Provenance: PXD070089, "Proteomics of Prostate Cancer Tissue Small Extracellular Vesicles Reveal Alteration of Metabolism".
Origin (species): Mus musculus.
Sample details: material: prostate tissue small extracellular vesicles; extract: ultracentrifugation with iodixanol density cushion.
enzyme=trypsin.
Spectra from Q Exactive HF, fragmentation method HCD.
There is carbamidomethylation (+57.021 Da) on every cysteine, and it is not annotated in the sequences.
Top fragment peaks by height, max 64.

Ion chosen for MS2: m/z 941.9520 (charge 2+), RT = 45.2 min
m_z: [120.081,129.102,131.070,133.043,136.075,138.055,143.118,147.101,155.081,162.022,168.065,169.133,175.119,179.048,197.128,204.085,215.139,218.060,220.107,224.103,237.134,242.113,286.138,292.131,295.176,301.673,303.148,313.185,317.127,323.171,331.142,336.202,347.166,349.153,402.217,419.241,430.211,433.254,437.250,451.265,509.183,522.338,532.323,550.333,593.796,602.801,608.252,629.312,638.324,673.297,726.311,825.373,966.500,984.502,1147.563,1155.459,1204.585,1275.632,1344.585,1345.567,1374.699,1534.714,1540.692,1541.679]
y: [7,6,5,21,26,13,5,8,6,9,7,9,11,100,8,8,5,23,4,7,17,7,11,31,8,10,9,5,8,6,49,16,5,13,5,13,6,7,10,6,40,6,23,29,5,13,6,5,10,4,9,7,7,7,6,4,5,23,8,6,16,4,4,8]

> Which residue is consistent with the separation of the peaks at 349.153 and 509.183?
They sit 160.030 apart, and that matches cysteine (C) with carbamidomethylation (residue mass 160.031).

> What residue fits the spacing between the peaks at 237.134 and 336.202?
The distance between the peaks is 99.068, which fits the residue mass of valine (V), 99.068.

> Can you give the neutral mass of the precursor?
It comes to 1881.889 Da, via (m/z − 1.00728) × 2.

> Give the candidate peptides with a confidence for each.
VHVTLPSSYYGAVCGLC
Chance of being right: 0.90

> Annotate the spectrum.
133.043 → immonium C(cam)
136.075 → immonium Y
179.048 → y1
197.128 → internal TL-H2O
215.139 → internal TL
218.060 → internal CG
237.134 → b2
292.131 → y2
317.127 → internal VCG
331.142 → y3-H2O
336.202 → b3
349.153 → y3
419.241 → b4-H2O
430.211 → internal VCGL
437.250 → b4
451.265 → internal HVTL
509.183 → y4
522.338 → a5
532.323 → b5-H2O
550.333 → b5
593.796 → b11-H2O(2+)
602.801 → b11(2+)
608.252 → y5
629.312 → b12-H2O(2+)
638.324 → b12(2+)
966.500 → b9-H2O
1204.585 → b11
1275.632 → b12
1374.699 → b13

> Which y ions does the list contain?
y1, y2, y3, y4 and y5.

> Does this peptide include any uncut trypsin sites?
No.

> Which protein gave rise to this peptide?
Mucin-2 (Fcgbpl1, E9PVG8), residues 1378 to 1394.